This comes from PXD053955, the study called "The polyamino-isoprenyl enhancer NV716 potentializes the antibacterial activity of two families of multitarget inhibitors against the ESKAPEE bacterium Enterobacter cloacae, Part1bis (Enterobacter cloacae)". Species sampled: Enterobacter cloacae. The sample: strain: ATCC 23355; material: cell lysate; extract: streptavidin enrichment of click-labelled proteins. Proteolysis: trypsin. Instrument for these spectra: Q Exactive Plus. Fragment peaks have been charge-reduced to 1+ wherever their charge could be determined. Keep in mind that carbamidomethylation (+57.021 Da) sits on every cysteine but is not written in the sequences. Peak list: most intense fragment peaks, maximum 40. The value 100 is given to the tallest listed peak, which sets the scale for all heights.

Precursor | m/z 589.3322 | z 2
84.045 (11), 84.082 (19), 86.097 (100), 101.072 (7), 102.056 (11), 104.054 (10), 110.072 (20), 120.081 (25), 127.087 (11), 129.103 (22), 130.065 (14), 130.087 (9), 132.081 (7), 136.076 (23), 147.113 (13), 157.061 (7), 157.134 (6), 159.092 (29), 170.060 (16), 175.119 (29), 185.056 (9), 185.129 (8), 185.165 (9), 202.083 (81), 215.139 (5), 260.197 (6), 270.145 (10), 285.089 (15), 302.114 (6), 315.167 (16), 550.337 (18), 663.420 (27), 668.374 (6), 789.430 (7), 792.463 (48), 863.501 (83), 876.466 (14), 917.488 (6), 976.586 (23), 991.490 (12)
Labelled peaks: 175.119 y1 +R | 550.337 y4 +YLV | 663.420 y5 +I | 792.463 y6 +E | 863.501 y7 +A | 976.586 y8 +I | 202.083 b2 +SN | 315.167 b3 +I | 185.056 b2-NH3 | 157.134 int. IA-CO | 185.129 int. IA | 84.045 imm E-H2O | 86.097 imm L/I | 102.056 imm E | 136.076 imm Y
Putative IDs:
  SNIAEIYLVR (50%)
  SNLAEIYLVR (50%)
The sequence fits with Ile and with Leu.